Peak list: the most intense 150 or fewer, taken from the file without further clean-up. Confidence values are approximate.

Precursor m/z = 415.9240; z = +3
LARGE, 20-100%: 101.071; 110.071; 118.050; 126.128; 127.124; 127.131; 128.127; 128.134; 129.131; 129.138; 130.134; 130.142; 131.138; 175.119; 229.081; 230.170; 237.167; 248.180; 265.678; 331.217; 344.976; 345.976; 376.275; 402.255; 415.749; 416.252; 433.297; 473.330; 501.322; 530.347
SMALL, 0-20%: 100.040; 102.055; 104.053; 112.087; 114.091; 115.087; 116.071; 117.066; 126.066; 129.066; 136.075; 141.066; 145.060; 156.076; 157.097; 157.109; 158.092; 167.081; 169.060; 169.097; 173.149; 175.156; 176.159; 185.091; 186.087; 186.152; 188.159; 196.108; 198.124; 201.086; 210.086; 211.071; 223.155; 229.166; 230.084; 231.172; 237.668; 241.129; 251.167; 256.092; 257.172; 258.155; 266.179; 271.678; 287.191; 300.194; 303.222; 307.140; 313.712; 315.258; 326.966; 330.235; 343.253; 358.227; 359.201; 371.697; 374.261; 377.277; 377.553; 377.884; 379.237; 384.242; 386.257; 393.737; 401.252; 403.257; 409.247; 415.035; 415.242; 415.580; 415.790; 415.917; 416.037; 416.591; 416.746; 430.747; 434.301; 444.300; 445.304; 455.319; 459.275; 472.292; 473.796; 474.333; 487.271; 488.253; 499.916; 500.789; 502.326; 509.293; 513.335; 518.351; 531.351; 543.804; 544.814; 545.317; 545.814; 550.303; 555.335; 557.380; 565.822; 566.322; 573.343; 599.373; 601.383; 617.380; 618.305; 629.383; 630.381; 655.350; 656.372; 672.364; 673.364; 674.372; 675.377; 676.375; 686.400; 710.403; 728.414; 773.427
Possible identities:
1. [TMT6plex]-TAVQGSPK[TMT6plex], probability 0.99
Molecular formula: C49[13C]8H98N12[15N]2O16
Mass error: +0.6 ppm
Matched intensity: 52%
Bonds covered: 7 of 7
Measured neutral mass: 1244.750 Da
Order taken from the database: none
Matched peaks: y1 (376.275), y2 (473.330), y2++ (237.167), y4 (617.380), b1 (331.217), b2 (402.255), b3 (501.322), b4 (629.383), b5 (686.400), b6 (773.427), y2-H2O (455.319), y3-H2O++ (271.678), y4-H2O (599.373), y5-NH3 (728.414), b2-H2O (384.242), a1 (303.222), a2 (374.261), a4 (601.383), Q immonium (101.071), cleaved tag (230.170), reporter ion (126.128), reporter ion (127.124), reporter ion (127.131), reporter ion (128.127), reporter ion (128.134), reporter ion (129.131), reporter ion (129.138), reporter ion (130.134), reporter ion (130.142), reporter ion (131.138), cleaved tag 13C (231.172), y2++ 13C (237.668), y1 13C (377.277), b2 13C (403.257), y2 13C (474.333), b3 13C (502.326), b4 13C (630.381)

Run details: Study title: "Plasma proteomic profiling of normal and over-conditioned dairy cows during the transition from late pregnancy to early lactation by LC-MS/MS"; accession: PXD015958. The material is from Bos taurus. Experimental condition: strain: Holstein; material: blood plasma. Protein cleavage by trypsin. The experiment used Q Exactive Plus as its mass spectrometer.